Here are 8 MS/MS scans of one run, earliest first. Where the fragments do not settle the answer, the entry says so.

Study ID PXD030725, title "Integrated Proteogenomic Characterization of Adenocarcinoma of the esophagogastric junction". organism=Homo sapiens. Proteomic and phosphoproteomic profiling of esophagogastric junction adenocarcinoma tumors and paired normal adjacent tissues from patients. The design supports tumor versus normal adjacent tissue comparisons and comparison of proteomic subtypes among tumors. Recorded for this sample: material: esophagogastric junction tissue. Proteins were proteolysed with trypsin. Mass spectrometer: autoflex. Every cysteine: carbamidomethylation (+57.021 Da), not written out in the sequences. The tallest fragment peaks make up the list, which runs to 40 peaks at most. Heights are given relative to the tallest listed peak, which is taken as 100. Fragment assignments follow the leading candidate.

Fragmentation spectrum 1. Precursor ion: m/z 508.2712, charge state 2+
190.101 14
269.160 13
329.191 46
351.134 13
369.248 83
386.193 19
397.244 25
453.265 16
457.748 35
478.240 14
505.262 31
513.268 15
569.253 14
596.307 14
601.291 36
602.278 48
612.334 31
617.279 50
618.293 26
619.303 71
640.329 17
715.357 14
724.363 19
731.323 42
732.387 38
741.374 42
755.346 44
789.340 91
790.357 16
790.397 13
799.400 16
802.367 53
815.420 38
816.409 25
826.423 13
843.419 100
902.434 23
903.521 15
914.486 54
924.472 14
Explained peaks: 369.248 a4 | 397.244 b4 | 457.748 y8++ | 505.262 y4 | 601.291 y5-H2O | 602.278 y5-NH3 | 612.334 b6 | 619.303 y5 | 715.357 y6-NH3 | 732.387 y6 | 741.374 b7 | 815.420 y7 | 914.486 y8
Call: TVT(-18.01)INTEQK (confidence 90%)
Molecular formula: C43H74N12O16
Precursor error: -6.6 ppm
Backbone bonds with an ion: 7 of 8
Source protein: Myosin light chain kinase, smooth muscle (MYLK, Q15746)
Organism: Homo sapiens

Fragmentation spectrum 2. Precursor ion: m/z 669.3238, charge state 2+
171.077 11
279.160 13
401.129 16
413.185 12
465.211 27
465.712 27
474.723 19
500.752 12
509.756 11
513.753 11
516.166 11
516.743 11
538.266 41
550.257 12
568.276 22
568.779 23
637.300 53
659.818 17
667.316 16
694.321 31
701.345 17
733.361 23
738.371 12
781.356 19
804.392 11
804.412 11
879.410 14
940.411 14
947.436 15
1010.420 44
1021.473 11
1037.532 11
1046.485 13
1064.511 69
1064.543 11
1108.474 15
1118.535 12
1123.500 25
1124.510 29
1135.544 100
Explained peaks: 568.276 b13++ | 568.779 b13++ iso1 | 637.300 b7 | 694.321 b8 | 701.345 y8 | 947.436 b11-H2O | 1046.485 b12-H2O | 1064.511 b12 | 1118.535 b13-NH3 | 1135.544 b13
Call: GGHSGQLGPSSVAPS (confidence 75%); something unlisted (confidence 25%)

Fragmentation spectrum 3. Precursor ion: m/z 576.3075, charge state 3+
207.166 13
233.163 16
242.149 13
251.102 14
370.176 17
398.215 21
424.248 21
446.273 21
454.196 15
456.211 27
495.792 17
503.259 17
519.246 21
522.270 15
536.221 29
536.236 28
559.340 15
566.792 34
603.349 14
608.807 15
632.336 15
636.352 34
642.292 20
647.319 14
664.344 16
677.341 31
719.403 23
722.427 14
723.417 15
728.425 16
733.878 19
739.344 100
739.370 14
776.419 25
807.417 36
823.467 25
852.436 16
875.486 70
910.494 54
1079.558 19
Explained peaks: 233.163 a2 | 370.176 y6++ | 398.215 FLH internal | 456.211 y4 | 536.221 PWHD internal | 608.807 y11++ | 636.352 b11++ | 642.292 y5 | 677.341 y12++ | 719.403 b6 | 733.878 y13++ | 739.344 y6 | 776.419 b7 | 807.417 y14++ | 852.436 y7 | 875.486 b8 | 1079.558 y10
Call: IFLHHAGVLPWHDGK (confidence 99%)
Molecular formula: C83H119N23O18
Precursor error: -5.6 ppm
Backbone bonds with an ion: 11 of 14
Source protein: Lipid scramblase CLPTM1L (CLPTM1L, Q96KA5)
Organism: Homo sapiens

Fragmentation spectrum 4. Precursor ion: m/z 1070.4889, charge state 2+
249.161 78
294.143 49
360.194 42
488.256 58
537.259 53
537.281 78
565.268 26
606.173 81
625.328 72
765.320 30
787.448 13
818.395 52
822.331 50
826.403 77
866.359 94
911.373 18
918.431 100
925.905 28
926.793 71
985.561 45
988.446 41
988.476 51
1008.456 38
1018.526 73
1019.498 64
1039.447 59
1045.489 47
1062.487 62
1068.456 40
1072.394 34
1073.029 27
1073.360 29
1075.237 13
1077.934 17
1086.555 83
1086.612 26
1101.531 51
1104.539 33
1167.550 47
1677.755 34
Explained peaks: 249.161 a2 | 360.194 y3 | 488.256 y4 | 625.328 y5 | 911.373 b8 | 988.446 y8 | 1039.447 b9 | 1101.531 y9 | 1677.755 y14
Call: YLGEFGEDQIYEAHQQGR (confidence 85%); something unlisted (confidence 15%)
Molecular formula: C94H134N26O32
Precursor error: -1.2 ppm
Backbone bonds with an ion: 7 of 17
Source protein: Marginal zone B- and B1-cell-specific protein (MZB1, Q8WU39)
Organism: Homo sapiens

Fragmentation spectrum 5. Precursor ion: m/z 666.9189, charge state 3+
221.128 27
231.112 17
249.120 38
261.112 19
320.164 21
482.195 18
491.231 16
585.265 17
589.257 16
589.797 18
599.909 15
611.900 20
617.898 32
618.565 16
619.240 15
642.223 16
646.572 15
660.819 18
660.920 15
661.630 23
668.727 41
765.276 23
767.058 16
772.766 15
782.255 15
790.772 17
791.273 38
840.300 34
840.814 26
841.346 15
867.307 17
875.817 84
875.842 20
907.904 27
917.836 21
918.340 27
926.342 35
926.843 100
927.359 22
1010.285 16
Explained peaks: -
Call: none found

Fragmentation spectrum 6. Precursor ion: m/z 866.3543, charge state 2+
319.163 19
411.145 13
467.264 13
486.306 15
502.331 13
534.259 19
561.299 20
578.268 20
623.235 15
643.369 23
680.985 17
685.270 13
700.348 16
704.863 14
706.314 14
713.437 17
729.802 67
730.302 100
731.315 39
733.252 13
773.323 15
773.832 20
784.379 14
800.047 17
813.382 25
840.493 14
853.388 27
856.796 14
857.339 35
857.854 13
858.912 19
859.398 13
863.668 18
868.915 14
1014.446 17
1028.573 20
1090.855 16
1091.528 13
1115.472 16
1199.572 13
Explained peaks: 319.163 y3 | 578.268 y5 | 706.314 y6 | 729.802 y12++ | 730.302 y12++ iso1 | 773.323 y13++ | 853.388 y7 | 857.339 prec-H2O++ | 857.854 prec-NH3++ | 1115.472 y9
Call: ADSPMDDFFQCVN(+0.98)GK (confidence 95%)
Molecular formula: C73H106N18O27S2
Precursor error: +1.4 ppm
Backbone bonds with an ion: 7 of 14
Source protein: Complement factor I (CFI, P05156)
Organism: Homo sapiens

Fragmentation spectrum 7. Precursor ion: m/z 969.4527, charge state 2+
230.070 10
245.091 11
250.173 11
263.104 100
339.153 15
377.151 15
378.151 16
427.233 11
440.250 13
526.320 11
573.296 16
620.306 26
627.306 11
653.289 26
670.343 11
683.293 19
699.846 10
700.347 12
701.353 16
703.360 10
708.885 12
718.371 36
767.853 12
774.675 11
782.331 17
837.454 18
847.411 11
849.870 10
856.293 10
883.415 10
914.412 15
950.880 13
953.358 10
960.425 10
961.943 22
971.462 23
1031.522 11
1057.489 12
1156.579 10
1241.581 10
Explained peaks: 245.091 y2-H2O | 263.104 y2 | 377.151 y3 | 653.289 y5 | 701.353 b6-NH3 | 718.371 b6 | 782.331 y6 | 960.425 prec-H2O++ | 1156.579 b9
Call: LYNLDVFQYELYNPM(+15.99) (confidence 65%); LYNLDVFQYELYNP(+15.99)M (confidence 10%); something unlisted (confidence 25%)

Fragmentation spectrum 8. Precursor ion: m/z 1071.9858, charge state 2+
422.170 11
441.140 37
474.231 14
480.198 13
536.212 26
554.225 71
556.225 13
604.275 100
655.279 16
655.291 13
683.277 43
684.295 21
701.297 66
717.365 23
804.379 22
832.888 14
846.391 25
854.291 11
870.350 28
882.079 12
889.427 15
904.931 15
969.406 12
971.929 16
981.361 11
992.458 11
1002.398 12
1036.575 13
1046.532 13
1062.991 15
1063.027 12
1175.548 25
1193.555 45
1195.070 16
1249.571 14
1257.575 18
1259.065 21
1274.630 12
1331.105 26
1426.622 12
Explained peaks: 422.170 b3 | 536.212 b5 | 604.275 y5 | 683.277 b6 | 717.365 y6 | 804.379 y14++ | 832.888 y15++ | 846.391 y7 | 1046.532 y9 | 1062.991 prec-H2O++ | 1175.548 y10 | 1274.630 y11 | 1426.622 b13
Call: (-18.01)-EYFGGFGEVESIELPMDNK (confidence 70%); something unlisted (confidence 30%)